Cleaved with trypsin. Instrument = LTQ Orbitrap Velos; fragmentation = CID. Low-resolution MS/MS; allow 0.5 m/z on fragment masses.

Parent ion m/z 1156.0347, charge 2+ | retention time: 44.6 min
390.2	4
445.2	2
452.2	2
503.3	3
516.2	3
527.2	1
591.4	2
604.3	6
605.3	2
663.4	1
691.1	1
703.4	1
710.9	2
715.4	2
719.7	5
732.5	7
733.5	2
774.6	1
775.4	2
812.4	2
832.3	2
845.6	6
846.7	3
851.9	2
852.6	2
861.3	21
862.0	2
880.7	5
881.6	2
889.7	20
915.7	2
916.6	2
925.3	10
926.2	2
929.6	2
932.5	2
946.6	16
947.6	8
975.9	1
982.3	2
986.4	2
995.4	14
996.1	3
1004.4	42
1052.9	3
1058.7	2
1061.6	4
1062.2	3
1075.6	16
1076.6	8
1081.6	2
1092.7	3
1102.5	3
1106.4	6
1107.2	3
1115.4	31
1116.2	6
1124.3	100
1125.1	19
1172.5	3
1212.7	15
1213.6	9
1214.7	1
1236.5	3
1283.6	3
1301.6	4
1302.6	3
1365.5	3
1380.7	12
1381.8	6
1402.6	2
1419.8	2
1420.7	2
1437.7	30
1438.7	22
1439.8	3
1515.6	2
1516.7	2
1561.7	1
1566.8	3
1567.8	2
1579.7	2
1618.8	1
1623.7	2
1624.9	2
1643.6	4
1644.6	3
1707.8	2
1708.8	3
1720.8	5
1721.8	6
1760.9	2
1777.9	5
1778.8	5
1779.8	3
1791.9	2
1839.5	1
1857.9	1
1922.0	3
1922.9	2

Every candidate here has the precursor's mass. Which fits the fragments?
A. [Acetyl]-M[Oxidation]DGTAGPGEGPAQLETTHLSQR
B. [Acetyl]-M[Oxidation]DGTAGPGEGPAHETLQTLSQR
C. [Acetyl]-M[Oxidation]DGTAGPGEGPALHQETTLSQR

[Acetyl]-M[Oxidation]DGTAGPGEGPAHETLQTLSQR, candidate B. Matched b and y ions by option: 21 for A, 30 for B and 23 for C.

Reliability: confident
Peak annotations: 390.2 is y_3, 503.3 is y_4, 604.3 is y_5, 732.5 is y_6, 845.6 is y_7, 946.6 is y_8, 1075.6 is y_9, 1212.7 is y_10, 1283.6 is y_11, 1380.7 is y_12, 1437.7 is y_13, 1566.8 is y_14, 812.4 is y_15²⁺, 1720.8 is y_16, 861.3 is y_16²⁺, 1777.9 is y_17, 889.7 is y_17²⁺, 925.3 is y_18²⁺, 1004.4 is y_20²⁺, 1061.6 is y_21²⁺, 1236.5 is b_13, 1365.5 is b_14, 1579.7 is b_16, 1707.8 is b_17, 1922.0 is b_19, 1058.7 is y_9-NH3, 445.2 is b_4-H2O, 516.2 is b_5-H2O, 1081.6 is b_12-H2O, 1561.7 is b_16-H2O, 605.3 is y_5 M+1, 733.5 is y_6 M+1, 846.7 is y_7 M+1, 947.6 is y_8 M+1, 1076.6 is y_9 M+1, 1213.6 is y_10 M+1, 1381.8 is y_12 M+1, 1438.7 is y_13 M+1, 1567.8 is y_14 M+1, 1708.8 is b_17 M+1, 1778.8 is y_17 M+1, 1922.9 is b_19 M+1